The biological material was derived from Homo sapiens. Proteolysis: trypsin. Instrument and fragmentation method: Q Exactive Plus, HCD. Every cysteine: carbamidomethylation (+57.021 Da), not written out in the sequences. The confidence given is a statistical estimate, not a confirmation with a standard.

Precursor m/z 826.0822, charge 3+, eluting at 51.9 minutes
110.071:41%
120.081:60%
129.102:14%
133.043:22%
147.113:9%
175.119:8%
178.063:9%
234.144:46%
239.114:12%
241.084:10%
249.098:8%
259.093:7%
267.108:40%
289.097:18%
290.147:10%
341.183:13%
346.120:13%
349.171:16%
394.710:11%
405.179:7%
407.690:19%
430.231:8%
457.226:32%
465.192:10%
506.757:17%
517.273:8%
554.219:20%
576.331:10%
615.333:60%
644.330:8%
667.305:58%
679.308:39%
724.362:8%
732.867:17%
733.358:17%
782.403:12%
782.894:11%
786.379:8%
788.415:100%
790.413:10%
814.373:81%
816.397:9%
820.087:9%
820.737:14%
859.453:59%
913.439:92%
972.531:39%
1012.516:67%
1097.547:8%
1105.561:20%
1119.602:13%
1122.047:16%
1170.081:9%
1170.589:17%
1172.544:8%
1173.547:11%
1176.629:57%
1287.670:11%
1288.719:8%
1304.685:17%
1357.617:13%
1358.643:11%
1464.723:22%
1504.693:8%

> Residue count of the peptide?
It has 22 residues.

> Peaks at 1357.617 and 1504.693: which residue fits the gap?
The gap amounts to 147.076; the matching residue is phenylalanine (F) at residue mass 147.068.

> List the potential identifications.
HESAEIFVVCQGFLAPDKVDSK
Probability: 90%

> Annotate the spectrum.
* 110.071 = imm H
* 120.081 = imm F
* 129.102 = y(1)-H2O+
* 133.043 = imm C(cam)
* 147.113 = y(1)+
* 234.144 = y(2)+
* 239.114 = a(2)+
* 249.098 = b(2)-H2O+
* 267.108 = b(2)+
* 289.097 = CQ internal
* 341.183 = PDK internal
* 346.120 = CQG internal
* 349.171 = y(3)+
* 394.710 = y(7)++
* 407.690 = b(7)++
* 430.231 = y(8)++
* 457.226 = b(8)++
* 506.757 = b(9)++
* 554.219 = b(5)+
* 576.331 = y(5)+
* 644.330 = y(12)-NH3++
* 667.305 = b(6)+
* 679.308 = b(12)++
* 732.867 = y(13)++
* 782.403 = y(14)++
* 786.379 = a(7)+
* 788.415 = y(7)+
* 814.373 = b(7)+
* 859.453 = y(8)+
* 913.439 = b(8)+
* 972.531 = y(9)+
* 1012.516 = b(9)+
* 1105.561 = y(20)++
* 1119.602 = y(10)+
* 1122.047 = b(20)++
* 1170.081 = y(21)++
* 1170.589 = y(21)++ isotope
* 1172.544 = b(10)+
* 1173.547 = b(10)+ isotope
* 1176.629 = y(11)+
* 1287.670 = y(12)-NH3+
* 1304.685 = y(12)+
* 1357.617 = b(12)+
* 1464.723 = y(13)+
* 1504.693 = b(13)+

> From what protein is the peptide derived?
pre-rRNA 2'-O-ribose RNA methyltransferase FTSJ3 (FTSJ3, Q8IY81), residues 188 to 209.

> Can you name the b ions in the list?
b2, b5, b6, b7, b8, b9, b10, b12, b13 and b20.